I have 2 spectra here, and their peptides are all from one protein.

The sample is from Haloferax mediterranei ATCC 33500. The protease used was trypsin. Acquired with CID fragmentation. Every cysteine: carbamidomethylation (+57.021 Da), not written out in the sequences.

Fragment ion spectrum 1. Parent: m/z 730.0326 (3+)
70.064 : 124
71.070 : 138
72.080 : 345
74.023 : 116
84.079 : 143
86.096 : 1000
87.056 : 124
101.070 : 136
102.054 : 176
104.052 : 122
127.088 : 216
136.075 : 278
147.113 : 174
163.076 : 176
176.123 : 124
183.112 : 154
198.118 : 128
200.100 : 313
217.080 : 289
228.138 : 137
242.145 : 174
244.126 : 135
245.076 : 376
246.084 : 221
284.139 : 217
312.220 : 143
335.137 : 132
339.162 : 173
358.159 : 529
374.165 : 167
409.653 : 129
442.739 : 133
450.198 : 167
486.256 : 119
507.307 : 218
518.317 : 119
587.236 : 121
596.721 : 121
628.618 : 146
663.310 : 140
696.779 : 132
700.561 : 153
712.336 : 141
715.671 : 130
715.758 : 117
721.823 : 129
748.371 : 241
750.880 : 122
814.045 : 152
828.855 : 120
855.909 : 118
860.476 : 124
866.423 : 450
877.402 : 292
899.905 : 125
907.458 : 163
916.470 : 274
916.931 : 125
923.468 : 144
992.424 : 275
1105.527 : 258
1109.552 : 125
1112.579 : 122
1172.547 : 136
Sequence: DEIVDKLAAQIDEDDLVMR (prob. 99%)
Peak identities: 72.080 imm. V | 86.096 imm. L/I | 101.070 imm. Q | 102.054 imm. E | 104.052 imm. M | 217.080 a2 | 245.076 b2 | 358.159 b3 | 442.739 b8 2+ | 518.317 y4 | 748.371 y6 | 866.423 y15 2+ | 877.402 y7 | 907.458 y16-NH3 2+ | 992.424 y8 | 1105.527 y9

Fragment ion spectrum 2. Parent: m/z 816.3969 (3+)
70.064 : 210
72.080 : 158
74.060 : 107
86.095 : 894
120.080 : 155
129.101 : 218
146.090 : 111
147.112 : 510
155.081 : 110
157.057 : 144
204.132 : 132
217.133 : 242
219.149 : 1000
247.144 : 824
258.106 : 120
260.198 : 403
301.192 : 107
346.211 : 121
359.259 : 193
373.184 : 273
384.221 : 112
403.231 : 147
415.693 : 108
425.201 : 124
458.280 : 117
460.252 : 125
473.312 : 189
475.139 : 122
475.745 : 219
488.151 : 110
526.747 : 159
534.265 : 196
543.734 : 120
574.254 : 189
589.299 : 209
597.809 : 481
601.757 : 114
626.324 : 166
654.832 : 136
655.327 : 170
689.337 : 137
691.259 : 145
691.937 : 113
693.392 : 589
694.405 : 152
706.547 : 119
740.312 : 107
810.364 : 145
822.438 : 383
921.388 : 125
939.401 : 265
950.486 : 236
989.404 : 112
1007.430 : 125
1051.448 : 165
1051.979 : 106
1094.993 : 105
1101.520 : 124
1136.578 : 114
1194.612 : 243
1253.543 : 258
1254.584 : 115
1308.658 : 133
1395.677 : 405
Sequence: FVVGMGSCTISGGPFQEGYNVIK (prob. 99%)
Peak identities: 70.064 imm. P | 72.080 imm. V | 74.060 y1 2+ | 86.095 imm. L/I | 120.080 imm. F | 129.101 y1-H2O | 147.112 y1 | 155.081 internal-GP | 219.149 a2 | 247.144 b2 | 258.106 internal-QE | 260.198 y2 | 346.211 b3 | 359.259 y3 | 373.184 internal-PFQ | 403.231 b4 | 473.312 y4 | 475.745 y8 2+ | 534.265 b5 | 589.299 y10-NH3 2+ | 597.809 y10 2+ | 626.324 y11 2+ | 654.832 y12 2+ | 655.327 y12 2+ iso1 | 689.337 y13-H2O 2+ | 693.392 y6 | 822.438 y7 | 921.388 b9-H2O | 939.401 b9 | 950.486 y8 | 1194.612 y10 | 1253.543 b13 | 1308.658 y12 | 1395.677 y13

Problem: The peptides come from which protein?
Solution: NADH dehydrogenase (nuoB, I3R385).

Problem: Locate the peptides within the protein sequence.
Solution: FVVGMGSCTISGGPFQEGYNVIK (129-151), DEIVDKLAAQIDEDDLVMR (208-226).

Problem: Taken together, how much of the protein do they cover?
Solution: 18% of the protein: 42 of 233 residues.